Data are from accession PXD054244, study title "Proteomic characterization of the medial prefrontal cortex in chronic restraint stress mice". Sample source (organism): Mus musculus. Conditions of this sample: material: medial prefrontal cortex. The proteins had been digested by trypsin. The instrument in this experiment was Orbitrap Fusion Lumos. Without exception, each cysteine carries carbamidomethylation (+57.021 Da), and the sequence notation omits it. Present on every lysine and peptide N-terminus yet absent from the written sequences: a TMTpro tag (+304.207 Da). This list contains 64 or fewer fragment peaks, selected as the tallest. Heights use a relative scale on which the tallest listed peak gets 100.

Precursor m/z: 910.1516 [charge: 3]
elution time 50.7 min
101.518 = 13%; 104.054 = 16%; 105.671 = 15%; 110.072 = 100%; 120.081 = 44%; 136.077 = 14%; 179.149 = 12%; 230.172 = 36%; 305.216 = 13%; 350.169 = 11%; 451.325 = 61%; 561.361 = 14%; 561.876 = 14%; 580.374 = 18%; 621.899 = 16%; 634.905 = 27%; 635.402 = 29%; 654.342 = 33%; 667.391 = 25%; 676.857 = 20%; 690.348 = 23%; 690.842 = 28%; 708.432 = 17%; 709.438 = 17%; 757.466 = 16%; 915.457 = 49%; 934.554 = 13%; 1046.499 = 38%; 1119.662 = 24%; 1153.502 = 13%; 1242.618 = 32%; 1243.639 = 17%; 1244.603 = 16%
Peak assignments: {"451.325": "y1 +K", "1119.662": "y7", "654.342": "b3 +ADY", "915.457": "b5 +FN", "1046.499": "b6 +M", "1242.618": "b8 +PV", "690.348": "b9++ +H", "104.054": "imm(M)", "110.072": "imm(H)", "120.081": "imm(F)", "136.077": "imm(Y)", "305.216": "tag ion"}
ID: ADYFNMPVHMVPTELVEK (90%)
Formula: C112[13C]14H196N24[15N]4O34S2; Theoretical neutral mass: 2727.4261 Da; Matched intensity: 54%; Backbone bonds with an ion: 7 of 17; Organism: Mus musculus; Precursor neutral mass: 2727.433 Da